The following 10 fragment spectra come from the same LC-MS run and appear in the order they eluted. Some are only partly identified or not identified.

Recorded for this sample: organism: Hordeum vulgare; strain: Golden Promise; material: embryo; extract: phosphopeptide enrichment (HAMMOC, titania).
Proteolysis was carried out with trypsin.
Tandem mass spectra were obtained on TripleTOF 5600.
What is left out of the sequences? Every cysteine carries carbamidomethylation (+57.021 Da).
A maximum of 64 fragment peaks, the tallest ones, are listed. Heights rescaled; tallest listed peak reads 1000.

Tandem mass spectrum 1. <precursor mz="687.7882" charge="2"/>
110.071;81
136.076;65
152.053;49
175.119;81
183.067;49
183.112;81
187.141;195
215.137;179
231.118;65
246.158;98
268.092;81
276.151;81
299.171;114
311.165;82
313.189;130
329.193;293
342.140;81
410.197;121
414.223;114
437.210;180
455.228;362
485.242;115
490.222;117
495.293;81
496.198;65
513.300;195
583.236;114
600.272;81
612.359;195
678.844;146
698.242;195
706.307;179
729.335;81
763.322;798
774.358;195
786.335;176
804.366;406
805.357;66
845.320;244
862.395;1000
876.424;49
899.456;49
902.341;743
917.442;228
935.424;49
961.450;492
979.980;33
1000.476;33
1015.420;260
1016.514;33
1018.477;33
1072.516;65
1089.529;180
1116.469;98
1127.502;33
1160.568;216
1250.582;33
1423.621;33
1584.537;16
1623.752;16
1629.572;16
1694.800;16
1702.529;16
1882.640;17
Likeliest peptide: GGGSTLGFDSS[Phospho]PGR
Chance of being right: 95%
Formula: C53H84N17O24P; Calculated mass: 1373.5613 Da; Bonds covered: 8 of 13
Explained peaks: y8 902.341, y8-H3PO4 804.366, b6-H2O 455.228, y3 329.193, y9 1015.420, y7 845.320, y9-H3PO4 917.442, y6 698.242, y5-H3PO4 485.242, y10 1116.469, y1 175.119, b5-H2O 342.140, y6-H3PO4 600.272, y4 496.198

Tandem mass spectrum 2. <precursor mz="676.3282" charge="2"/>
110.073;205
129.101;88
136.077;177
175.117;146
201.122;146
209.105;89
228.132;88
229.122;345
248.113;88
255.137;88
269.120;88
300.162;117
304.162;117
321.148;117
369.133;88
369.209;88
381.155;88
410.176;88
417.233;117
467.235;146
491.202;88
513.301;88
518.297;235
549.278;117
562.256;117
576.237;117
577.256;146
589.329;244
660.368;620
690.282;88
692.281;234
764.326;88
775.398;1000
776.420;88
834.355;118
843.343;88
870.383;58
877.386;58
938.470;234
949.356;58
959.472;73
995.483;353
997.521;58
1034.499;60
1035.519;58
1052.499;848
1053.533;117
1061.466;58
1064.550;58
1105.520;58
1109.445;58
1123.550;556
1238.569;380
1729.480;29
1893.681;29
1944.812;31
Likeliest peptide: LDAGGYDAATIER
Chance of being right: 99%
Formula: C57H90N16O22; Calculated mass: 1350.6416 Da; Bonds covered: 11 of 12
Explained peaks: y7 775.398, y10 1052.499, y6 660.368, y11 1123.550, y12 1238.569, y9 995.483, b2 229.122, y5 589.329, y4 518.297, b7 692.281, y8 938.470, imm(Y) 136.077, y1 175.117, a2 201.122, b6 577.256, b9 834.355, y2 304.162, y10-H2O 1034.499, y11-H2O 1105.520

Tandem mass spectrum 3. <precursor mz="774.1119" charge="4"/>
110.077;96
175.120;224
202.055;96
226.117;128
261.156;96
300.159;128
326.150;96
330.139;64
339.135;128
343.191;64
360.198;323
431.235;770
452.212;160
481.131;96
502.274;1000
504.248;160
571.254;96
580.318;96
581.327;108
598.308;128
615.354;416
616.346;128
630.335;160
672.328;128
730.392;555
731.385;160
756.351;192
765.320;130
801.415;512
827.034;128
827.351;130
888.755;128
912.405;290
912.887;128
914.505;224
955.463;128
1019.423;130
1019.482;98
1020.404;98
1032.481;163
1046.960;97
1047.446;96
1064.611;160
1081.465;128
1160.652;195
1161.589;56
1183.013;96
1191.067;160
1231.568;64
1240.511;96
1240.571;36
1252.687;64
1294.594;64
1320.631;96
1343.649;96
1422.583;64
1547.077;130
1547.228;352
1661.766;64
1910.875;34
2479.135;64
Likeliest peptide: AM[Oxidation]EEREEKPKVPS[Phospho]TDPDGSLADLAAGQR
Chance of being right: 50%
Close rivals: AM[Oxidation]EEREEKPKVPST[Phospho]DPDGSLADLAAGQR - 35%
Explained peaks (best match): y5 502.274, y4 431.235, y7 730.392, y8 801.415, y6 615.354, y3 360.198, b15^2+ 912.405, y1 175.120, y9 914.505, y27^4+ 756.351, b22-H3PO4^2+ 1191.067, y16^2+ 827.351, b11^2+ 672.328, b22^3+ 827.034, b19-H2O^2+ 1081.465, b18^2+ 1046.960, int PS[Phospho]TD 481.131, b11 1343.649

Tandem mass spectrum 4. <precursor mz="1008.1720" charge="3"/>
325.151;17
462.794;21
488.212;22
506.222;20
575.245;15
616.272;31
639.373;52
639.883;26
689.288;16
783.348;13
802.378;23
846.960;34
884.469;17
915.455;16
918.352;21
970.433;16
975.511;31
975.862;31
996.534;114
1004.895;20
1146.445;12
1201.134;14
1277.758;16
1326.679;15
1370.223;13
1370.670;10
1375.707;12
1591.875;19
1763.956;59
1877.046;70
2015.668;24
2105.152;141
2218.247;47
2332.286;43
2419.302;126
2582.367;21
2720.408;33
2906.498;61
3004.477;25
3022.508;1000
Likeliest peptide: VS[Phospho]SSYSNLLDLATGAADQGPAPAALGALRR
Chance of being right: 30%
Close rivals: VSS[Phospho]SYSNLLDLATGAADQGPAPAALGALRR - 30%; VSSS[Phospho]YSNLLDLATGAADQGPAPAALGALRR - 20%; VSSSYS[Phospho]NLLDLATGAADQGPAPAALGALRR - 10%
Explained peaks (best match): p 3022.508, y22 2105.152, y25 2419.302, y21^2+ 996.534, y20 1877.046, y19 1763.956, y13^2+ 639.373, y23 2218.247, y24 2332.286, y18^2+ 846.960, p-H3PO4^3+ 975.511, y26 2582.367, b8 918.352, y9^2+ 462.794, b5-H3PO4 506.222, y17 1591.875, y13 1277.758, y27-NH3^2+ 1326.679, y25-H2O^2+ 1201.134, y28-NH3^2+ 1370.223, b29-H3PO4^2+ 1375.707

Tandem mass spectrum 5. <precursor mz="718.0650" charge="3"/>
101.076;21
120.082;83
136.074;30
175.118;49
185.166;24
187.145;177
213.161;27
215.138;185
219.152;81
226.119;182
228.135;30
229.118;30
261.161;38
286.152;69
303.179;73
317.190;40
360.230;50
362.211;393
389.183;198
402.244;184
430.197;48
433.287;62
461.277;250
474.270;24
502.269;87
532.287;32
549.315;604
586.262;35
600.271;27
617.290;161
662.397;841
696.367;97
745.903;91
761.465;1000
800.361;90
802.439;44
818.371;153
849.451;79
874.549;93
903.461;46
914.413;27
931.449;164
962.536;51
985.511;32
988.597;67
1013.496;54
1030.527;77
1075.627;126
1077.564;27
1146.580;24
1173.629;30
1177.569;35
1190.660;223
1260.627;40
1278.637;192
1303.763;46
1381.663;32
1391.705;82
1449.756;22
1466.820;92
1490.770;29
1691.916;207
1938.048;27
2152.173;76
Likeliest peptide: TLFVPQYIDSNIVLFVQR
Chance of being right: 99%
Formula: C102H158N24O27; Calculated mass: 2151.1728 Da; Bonds covered: 15 of 17
Explained peaks: y6 761.465, y5 662.397, y4 549.315, b3 362.211, b4 461.277, y10 1190.660, y14 1691.916, int PQY 389.183, b11 1278.637, b2 215.138, y3 402.244, int PQ 226.119, a2 187.145, int PQYID 617.290, y9 1075.627, y7 874.549, y12 1466.820, int PQYI 502.269, imm(F) 120.082, b12 1391.705, b7 849.451, p 2152.173, y2 303.179, y2-NH3 286.152, y8 988.597, b8 962.536, int LFV 360.230, y1 175.118, int IDSN 430.197, y11 1303.763, b11-H2O 1260.627, int LF 261.161, y4-NH3 532.287, int ID 229.118, y10-NH3 1173.629, imm(Y) 136.074, int NI 228.135, b13 1490.770, int IV 213.161, b9 1077.564, y16 1938.048, int IV-CO 185.166, b10-H2O 1146.580, y12-NH3 1449.756

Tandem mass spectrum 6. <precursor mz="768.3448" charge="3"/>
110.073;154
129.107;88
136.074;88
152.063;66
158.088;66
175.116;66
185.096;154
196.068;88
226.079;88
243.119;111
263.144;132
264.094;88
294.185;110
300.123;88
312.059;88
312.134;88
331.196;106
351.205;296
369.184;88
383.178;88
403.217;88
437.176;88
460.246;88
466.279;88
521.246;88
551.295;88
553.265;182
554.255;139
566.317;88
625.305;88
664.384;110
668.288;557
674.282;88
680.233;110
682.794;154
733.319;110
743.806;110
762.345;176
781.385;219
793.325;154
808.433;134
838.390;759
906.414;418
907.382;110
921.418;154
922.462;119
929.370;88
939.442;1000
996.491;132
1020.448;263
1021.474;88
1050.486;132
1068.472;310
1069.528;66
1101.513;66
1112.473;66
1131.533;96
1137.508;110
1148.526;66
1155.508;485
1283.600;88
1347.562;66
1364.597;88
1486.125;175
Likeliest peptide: GSS[Phospho]PDRIINQSETGLDSDGFK
Chance of being right: 80%
Close rivals: GS[Phospho]SPDRIINQSETGLDSDGFK - 15%
Explained peaks (best match): y9 939.442, y8 838.390, y6 668.288, y11 1155.508, b8 906.414, y10 1068.472, y3 351.205, b9 1020.448, y7 781.385, y5 553.265, p-H2O^3+ 762.345, b12^2+ 682.794, b7 793.325, y9-H2O 921.418, b8-H3PO4 808.433, y18^2+ 996.491, y10-H2O 1050.486, b9-H3PO4 922.462, y2 294.185, b6 680.233, b13^2+ 733.319, y11-H2O 1137.508, b3 312.059, b12-NH3^2+ 674.282, y12 1283.600, b12 1364.597, b10 1148.526, b12-NH3 1347.562

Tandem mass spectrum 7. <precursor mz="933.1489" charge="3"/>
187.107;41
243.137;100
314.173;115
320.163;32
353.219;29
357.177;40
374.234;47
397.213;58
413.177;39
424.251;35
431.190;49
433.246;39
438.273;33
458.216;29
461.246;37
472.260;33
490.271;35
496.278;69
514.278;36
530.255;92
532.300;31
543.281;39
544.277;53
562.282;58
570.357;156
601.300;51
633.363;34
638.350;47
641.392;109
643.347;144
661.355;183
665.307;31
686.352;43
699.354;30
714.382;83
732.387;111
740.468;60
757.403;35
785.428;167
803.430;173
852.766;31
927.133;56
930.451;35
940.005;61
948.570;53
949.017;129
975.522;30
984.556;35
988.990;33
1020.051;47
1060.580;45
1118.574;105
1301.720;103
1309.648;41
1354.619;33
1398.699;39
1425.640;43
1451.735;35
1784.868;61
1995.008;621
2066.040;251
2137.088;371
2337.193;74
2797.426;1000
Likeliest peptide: IEAFTVAAPISQTS[Phospho]PQQHAVAPVGVAK
Chance of being right: 80%
Close rivals: IEAFTVAAPISQT[Phospho]SPQQHAVAPVGVAK - 10%; IEAFTVAAPIS[Phospho]QTSPQQHAVAPVGVAK - 5%
Explained peaks (best match): p 2797.426, y19 1995.008, y21 2137.088, y20 2066.040, b6 661.355, b8 803.430, b8-H2O 785.428, y6 570.357, b6-H2O 643.347, y19-H3PO4^2+ 949.017, b3 314.173, b7 732.387, y7 641.392, y22^2+ 1118.574, y13 1301.720, b2 243.137, b7-H2O 714.382, y23 2337.193, y17 1784.868, y8 740.468, b5 562.282, p-H2O^3+ 927.133, b5-H2O 544.277, y10 948.570, y4 374.234, y21-H3PO4^2+ 1020.051, b14-H3PO4 1398.699, a4 433.246, b4 461.246, y20-H3PO4^2+ 984.556, a6 633.363, y19-H2O^2+ 988.990, int AAPI 353.219

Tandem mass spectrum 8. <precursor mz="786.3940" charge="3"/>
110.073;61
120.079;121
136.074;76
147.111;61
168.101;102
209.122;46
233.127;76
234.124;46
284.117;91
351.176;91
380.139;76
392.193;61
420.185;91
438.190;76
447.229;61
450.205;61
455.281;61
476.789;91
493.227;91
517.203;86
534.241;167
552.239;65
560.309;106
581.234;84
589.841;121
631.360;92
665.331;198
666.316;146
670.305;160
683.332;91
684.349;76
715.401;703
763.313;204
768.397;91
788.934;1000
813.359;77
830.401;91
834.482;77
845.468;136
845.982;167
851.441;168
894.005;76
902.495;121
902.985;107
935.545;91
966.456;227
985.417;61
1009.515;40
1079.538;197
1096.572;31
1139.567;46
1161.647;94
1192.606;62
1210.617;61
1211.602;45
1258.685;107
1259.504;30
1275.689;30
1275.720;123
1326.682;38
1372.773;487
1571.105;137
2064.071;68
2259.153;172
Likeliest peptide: ELS[Phospho]GSNIFGPPPETPARPLAAR
Chance of being right: 60%
Close rivals: ELSGS[Phospho]NIFGPPPETPARPLAAR - 30%
Explained peaks (best match): y15^2+ 788.934, y14^2+ 715.401, y13 1372.773, b7-H2O 763.313, y16^2+ 845.468, y12 1275.720, y11^2+ 589.841, imm(F) 120.079, y17^2+ 902.495, y12-NH3 1258.685, y11-NH3 1161.647, b8-H3PO4 830.401, y9^2+ 476.789, b7-H3PO4 683.332, y9-NH3 935.545, b9 985.417

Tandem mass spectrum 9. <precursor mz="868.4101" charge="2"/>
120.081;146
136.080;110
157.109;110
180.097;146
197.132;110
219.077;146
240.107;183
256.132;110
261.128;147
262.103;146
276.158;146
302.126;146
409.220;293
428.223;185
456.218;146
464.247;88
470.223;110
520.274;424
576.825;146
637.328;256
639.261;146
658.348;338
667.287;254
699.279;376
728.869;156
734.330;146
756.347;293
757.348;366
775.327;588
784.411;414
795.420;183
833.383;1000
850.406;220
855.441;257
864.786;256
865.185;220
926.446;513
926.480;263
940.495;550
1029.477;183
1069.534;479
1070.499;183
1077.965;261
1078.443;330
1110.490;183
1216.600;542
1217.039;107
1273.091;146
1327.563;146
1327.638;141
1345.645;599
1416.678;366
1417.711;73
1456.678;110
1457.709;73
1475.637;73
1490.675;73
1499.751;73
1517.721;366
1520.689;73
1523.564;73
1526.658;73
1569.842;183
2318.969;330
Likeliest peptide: AM[Oxidation]TAEFEGVFLDYAR
Chance of being right: 90%
Formula: C78H114N18O25S; Calculated mass: 1734.7923 Da; Bonds covered: 10 of 14
Explained peaks: y11 1345.645, y8 940.495, y10 1216.600, y9 1069.534, y6 784.411, y13 1517.721, y12 1416.678, y3 409.220, y5 637.328, b6 667.287, imm(F) 120.081, b2 219.077, b12 1327.563, y11-H2O 1327.638, y1-H2O 157.109, b13 1490.675

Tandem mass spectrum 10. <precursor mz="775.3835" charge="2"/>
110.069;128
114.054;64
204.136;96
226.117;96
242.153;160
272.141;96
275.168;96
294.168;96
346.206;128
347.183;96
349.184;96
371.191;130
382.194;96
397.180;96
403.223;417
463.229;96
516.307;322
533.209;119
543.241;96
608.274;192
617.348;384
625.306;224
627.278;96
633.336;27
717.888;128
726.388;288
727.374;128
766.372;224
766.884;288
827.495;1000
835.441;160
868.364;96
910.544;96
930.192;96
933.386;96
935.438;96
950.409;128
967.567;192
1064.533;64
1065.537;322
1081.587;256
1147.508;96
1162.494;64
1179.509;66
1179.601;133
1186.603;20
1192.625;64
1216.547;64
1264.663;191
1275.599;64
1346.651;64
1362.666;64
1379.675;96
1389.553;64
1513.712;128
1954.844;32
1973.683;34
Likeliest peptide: VAAENGT[Phospho]PITIGAAGK
Chance of being right: 99%
Formula: C63H109N18O25P; Calculated mass: 1548.7549 Da; Bonds covered: 10 of 15
Explained peaks: y9 827.495, y5 403.223, y11 1065.537, y6 516.307, p-H3PO4^2+ 726.388, p-NH3^2+ 766.884, y12-H3PO4 1081.587, b7-H3PO4 625.306, p-H2O^2+ 766.372, y11-H3PO4 967.567, b3 242.153, b9-H3PO4 835.441, b4 371.191, y4 346.206, y2 204.136, y3 275.168, y10-H3PO4 910.544, y14 1379.675, b13 1275.599, b14 1346.651